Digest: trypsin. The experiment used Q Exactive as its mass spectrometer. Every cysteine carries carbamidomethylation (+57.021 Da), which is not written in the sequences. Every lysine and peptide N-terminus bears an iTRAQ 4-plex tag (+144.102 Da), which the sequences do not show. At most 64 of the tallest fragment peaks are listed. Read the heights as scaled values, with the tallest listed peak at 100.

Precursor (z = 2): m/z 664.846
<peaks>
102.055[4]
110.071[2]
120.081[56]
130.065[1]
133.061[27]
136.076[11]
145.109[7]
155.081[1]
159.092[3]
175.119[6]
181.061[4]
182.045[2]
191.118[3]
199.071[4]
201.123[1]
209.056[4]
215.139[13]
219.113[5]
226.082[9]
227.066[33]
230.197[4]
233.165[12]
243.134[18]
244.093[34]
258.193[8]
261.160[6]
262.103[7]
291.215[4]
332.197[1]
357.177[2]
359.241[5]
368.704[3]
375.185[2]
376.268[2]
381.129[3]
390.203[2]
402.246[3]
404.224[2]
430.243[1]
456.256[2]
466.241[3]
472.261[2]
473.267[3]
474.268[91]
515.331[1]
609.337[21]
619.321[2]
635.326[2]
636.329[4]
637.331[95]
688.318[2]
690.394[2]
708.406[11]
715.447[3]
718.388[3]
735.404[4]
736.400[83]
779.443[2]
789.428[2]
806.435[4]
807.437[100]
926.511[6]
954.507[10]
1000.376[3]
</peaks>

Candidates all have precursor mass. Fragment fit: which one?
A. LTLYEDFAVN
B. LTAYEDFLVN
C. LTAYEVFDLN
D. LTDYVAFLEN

D - LTDYVAFLEN. Matches (b and y ions) = 3 for A, 3 for B, 3 for C and 10 for D.

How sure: 0.99
Fragment assignments: y1+ 133.061 | y2+ 262.103 | y3+ 375.185 | b1+ 258.193 | b2+ 359.241 | b3+ 474.268 | b4+ 637.331 | b5+ 736.400 | b6+ 807.437 | b7+ 954.507 | y2-H2O+ 244.093 | y3-H2O+ 357.177 | b3-H2O+ 456.256 | b4-H2O+ 619.321 | b5-H2O+ 718.388 | b6-H2O+ 789.428 | a1+ 230.197 | a4+ 609.337 | a5+ 708.406 | a6+ 779.443 | a7+ 926.511 | internal AF-CO 191.118 | internal LE-CO 215.139 | internal AF 219.113 | internal FL-CO 233.165 | internal LE 243.134 | internal FL 261.160 | internal AFL 332.197 | internal FLE 390.203 | E immonium 102.055 | F immonium 120.081 | Y immonium 136.076 | tag ion 145.109